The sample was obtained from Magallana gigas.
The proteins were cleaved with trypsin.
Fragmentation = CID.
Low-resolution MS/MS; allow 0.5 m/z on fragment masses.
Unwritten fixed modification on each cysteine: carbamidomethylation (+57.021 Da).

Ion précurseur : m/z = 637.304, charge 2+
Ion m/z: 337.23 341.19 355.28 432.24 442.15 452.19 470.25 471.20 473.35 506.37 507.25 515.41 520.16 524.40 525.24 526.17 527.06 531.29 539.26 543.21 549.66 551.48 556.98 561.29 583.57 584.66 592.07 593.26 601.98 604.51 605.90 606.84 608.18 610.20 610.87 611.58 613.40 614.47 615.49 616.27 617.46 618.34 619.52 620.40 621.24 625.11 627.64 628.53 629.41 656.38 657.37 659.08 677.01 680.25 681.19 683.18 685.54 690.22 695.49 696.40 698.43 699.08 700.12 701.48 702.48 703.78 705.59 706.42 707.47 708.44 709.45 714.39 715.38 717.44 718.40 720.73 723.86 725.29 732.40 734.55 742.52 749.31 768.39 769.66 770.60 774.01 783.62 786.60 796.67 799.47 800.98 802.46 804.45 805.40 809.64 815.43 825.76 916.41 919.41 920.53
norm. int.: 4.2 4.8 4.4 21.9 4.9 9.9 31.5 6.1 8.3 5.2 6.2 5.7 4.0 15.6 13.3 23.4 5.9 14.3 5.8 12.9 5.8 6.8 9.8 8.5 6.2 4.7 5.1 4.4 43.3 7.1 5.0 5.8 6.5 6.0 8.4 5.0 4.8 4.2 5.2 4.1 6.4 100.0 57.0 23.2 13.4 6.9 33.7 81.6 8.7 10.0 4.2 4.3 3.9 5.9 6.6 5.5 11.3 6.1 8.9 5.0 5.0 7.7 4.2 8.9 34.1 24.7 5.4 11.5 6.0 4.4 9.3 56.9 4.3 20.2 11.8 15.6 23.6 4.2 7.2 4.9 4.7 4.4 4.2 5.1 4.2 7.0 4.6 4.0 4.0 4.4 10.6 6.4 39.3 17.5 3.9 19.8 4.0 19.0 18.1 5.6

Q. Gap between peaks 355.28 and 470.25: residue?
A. Gap of 114.97 observed, consistent with residue mass 115.03 for aspartate (D).

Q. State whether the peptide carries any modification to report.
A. Yes, cyclisation to pyroglutamate on the N-terminus.

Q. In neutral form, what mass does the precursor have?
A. 1272.593 Da, i.e. (m/z − 1.00728) × 2.

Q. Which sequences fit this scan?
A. (-17.03)-QDKDSVSVQER
Posterior probability: 99%

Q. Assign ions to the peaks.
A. y3 (432.24), y4 (531.29), y5 (618.34), y6 (717.44), y7 (804.45), y8 (919.41), y9^2 (524.40), b3 (355.28), b4 (470.25), b6 (656.38), b3-H2O (337.23), b4-H2O (452.19), b5-H2O (539.26), b7-H2O (725.29), prec-H2O^2 (628.53), b4 iso1 (471.20), b6 iso1 (657.37), y6 iso1 (718.40), y7 iso1 (805.40), y8 iso1 (920.53)

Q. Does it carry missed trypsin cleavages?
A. missed=1; after K3.

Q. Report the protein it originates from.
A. Threonine synthase-like 1 (CGI_10009616, K1PRV2), residues 389 to 399; number of other genes with the same peptide: 4.

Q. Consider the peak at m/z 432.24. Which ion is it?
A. m/z 432.24 corresponds to y3, i.e. the last 3 residues (QER), charge 1+.

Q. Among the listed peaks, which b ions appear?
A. b3, b4 and b6.